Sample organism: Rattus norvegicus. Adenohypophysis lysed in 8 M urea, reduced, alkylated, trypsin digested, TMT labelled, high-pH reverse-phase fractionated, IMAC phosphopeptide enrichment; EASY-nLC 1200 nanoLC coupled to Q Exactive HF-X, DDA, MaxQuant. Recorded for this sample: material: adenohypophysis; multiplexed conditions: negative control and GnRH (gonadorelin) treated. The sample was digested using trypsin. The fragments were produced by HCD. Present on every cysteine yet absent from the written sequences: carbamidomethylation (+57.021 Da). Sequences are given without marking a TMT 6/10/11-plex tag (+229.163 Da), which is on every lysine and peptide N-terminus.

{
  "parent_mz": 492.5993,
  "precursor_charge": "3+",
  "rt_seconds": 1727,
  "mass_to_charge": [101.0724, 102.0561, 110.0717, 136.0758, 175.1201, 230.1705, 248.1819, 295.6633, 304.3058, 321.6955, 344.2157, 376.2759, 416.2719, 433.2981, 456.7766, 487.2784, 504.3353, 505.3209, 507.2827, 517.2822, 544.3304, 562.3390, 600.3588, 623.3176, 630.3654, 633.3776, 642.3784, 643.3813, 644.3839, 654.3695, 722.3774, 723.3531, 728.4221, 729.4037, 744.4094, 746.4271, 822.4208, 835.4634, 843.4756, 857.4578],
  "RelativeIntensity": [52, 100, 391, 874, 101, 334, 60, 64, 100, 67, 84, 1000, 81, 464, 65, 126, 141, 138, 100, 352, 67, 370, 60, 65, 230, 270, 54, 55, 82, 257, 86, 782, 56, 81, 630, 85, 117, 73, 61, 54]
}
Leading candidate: NYTDVYDK
Posterior probability: 0.95
Also possible: n/a
Modifications: only the fixed ones; Precursor error: +3.5 ppm; Matched intensity: 43%; Bonds covered: 5 of 7; Source protein: Guanine deaminase (Gda, Q9WTT6); Residues: 260-267; Organism: Rattus norvegicus
Peak labels: 376.2759 -> y1; 136.0758 -> Y immonium; 723.3531 -> b4; 230.1705 -> whole tag; 654.3695 -> y3; 822.4208 -> b5; 507.2827 -> b2; 344.2157 -> b1
Likely interfering peptide: ESAINVAEGK/3 at m/z 492.62, with 433.2981 -> y2; 517.2822 -> b3; 562.3390 -> y3; 630.3654 -> b4; 633.3776 -> y4; 744.4094 -> b5; 843.4756 -> b6